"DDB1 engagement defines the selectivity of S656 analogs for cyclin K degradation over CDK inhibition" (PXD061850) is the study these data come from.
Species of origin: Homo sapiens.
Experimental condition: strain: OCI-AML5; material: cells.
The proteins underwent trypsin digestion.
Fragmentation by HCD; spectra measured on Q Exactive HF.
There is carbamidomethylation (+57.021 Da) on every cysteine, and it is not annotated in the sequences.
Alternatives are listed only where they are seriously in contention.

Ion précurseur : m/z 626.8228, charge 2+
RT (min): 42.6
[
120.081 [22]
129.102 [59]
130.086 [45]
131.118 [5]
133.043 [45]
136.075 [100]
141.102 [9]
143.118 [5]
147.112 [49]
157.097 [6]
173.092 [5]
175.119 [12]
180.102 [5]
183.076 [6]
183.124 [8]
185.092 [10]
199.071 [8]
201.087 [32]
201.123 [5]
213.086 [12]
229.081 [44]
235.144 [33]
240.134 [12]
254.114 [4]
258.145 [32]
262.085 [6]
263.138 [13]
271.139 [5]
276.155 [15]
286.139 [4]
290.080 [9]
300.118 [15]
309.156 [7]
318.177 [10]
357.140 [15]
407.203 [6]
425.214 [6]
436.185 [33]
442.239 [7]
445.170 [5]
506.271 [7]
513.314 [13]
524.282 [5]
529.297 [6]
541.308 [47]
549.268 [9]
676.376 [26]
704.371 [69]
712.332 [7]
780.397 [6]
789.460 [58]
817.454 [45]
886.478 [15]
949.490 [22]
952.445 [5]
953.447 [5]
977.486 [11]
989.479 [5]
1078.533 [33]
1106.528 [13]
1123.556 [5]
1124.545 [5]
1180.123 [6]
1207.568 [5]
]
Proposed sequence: [Delta:H(2)C(2)]-RGTTVYLCEK
Probability: 0.80
Measured neutral mass: 1251.631 Da
Matched peaks: {"147.112": "y1", "276.155": "y2", "436.185": "y3", "549.268": "y4", "712.332": "y5", "183.124": "b1", "442.239": "b4", "541.308": "b5", "704.371": "b6", "817.454": "b7", "977.486": "b8", "1106.528": "b9", "129.102": "y1-18", "130.086": "y1-17", "258.145": "y2-18", "425.214": "b4-17", "524.282": "b5-17", "513.314": "a5", "676.376": "a6", "789.460": "a7", "949.490": "a8", "1078.533": "a9", "201.123": "TV internal", "235.144": "VY-28 internal", "262.085": "CE-28 internal", "263.138": "VY internal", "290.080": "CE internal", "133.043": "Imm-C(cam)", "136.075": "Imm-Y"}